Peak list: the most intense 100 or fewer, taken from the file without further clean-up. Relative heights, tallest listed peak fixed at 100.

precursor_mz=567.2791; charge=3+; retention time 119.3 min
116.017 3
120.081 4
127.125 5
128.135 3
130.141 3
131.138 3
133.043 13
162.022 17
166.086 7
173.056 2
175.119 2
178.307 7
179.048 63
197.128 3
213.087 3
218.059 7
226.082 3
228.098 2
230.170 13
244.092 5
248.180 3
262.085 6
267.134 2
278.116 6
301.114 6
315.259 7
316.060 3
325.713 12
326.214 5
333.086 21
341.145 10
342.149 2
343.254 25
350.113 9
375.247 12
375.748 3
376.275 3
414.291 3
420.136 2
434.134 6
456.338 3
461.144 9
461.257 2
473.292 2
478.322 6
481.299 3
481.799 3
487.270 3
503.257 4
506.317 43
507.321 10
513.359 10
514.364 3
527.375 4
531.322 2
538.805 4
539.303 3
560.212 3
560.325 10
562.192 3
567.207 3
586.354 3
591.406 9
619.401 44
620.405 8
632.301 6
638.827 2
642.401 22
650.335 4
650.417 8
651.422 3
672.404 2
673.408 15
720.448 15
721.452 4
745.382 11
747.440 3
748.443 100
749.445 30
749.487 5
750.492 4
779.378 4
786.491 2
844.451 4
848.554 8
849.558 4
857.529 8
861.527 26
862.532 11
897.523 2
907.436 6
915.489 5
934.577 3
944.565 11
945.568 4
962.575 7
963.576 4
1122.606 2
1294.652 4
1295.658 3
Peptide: (tmt)-LYLELTC(cam)GDQVC(cam)
Assignment confidence: 0.99
Mods: a TMT 6/10/11-plex tag on the N-terminus, carbamidomethylation on C7 and carbamidomethylation on C12
Formula: C70[13C]4H119N16[15N]O24S2
Error: -0.3 ppm
Bond coverage: 10 of 11
Species: Mus musculus
Neutral mass: 1698.815 Da
Cleavage: one end was not made by the enzyme
Assigned peaks: 127.13 tag reporter; 128.14 tag reporter; 130.14 tag reporter; 131.14 tag reporter; 133.04 immonium C(cam); 173.06 internal-GD; 179.05 y1; 218.06 internal-C(cam)G; 230.17 intact tag; 244.09 internal-DQ; 262.09 internal-TC(cam); 278.12 y2; 301.11 internal-GDQ; 315.26 a1; 333.09 internal-C(cam)GD; 343.25 b1; 434.13 internal-TC(cam)GD; 461.14 internal-C(cam)GDQ; 478.32 a2; 506.32 b2; 507.32 b2 isotope; 560.21 y5-H2O; 591.41 a3; 619.40 b3; 620.41 b3 isotope; 720.45 a4; 721.45 a4 isotope; 748.44 b4; 749.45 b4 isotope; 861.53 b5; 862.53 b5 isotope; 934.58 a6; 944.57 b6-H2O; 945.57 b6-H2O isotope; 962.58 b6; 963.58 b6 isotope; 1122.61 b7; 1294.65 b9; 1295.66 b9 isotope

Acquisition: Origin (species): Mus musculus. For digestion, trypsin was used. Acquisition details: instrument Orbitrap Fusion Lumos, fragmentation HCD.